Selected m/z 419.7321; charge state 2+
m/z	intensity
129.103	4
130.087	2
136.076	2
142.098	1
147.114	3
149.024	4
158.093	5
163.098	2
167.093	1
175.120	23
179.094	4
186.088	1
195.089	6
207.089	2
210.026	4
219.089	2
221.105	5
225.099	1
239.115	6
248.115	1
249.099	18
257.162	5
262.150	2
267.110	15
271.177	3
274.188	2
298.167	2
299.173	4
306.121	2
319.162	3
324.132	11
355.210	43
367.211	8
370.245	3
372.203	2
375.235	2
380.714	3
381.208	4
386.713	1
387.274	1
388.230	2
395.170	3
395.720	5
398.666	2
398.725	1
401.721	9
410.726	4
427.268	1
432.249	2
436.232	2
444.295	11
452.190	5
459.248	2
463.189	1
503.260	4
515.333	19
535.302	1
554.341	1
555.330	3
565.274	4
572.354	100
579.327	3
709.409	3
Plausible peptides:
1) (ac)-SHGAGLVR | 99%
Monoisotopic mass: 837.4457 Da
Precursor mass error: +4.7 ppm
Bond coverage: 7 of 7
Source protein: CKLF-like MARVEL transmembrane domain-containing protein 7 (CMTM7, Q96FZ5)
Species: Homo sapiens
Precursor neutral mass: 837.450 Da
Annotation:
- 158.093: y1-NH3
- 167.093: internal HG-CO
- 175.120: y1
- 186.088: internal GAG
- 195.089: internal HG
- 239.115: a2
- 249.099: b2-H2O
- 257.162: y2-NH3
- 267.110: b2
- 274.188: y2
- 299.173: internal GAGL
- 306.121: b3-H2O
- 324.132: b3
- 355.210: y7²⁺
- 370.245: y3-NH3
- 387.274: y3
- 395.170: b4
- 410.726: prec-H2O²⁺
- 427.268: y4-NH3
- 444.295: y4
- 452.190: b5
- 515.333: y5
- 555.330: y6-NH3
- 565.274: b6
- 572.354: y6
- 709.409: y7

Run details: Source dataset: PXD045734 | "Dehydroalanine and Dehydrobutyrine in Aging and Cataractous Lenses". The sample originates from Homo sapiens. The sample: material: lens fiber cells; extract: urea-insoluble fraction; lens region: inner nucleus. Digested with trypsin. Which instrument and fragmentation? Q Exactive and HCD.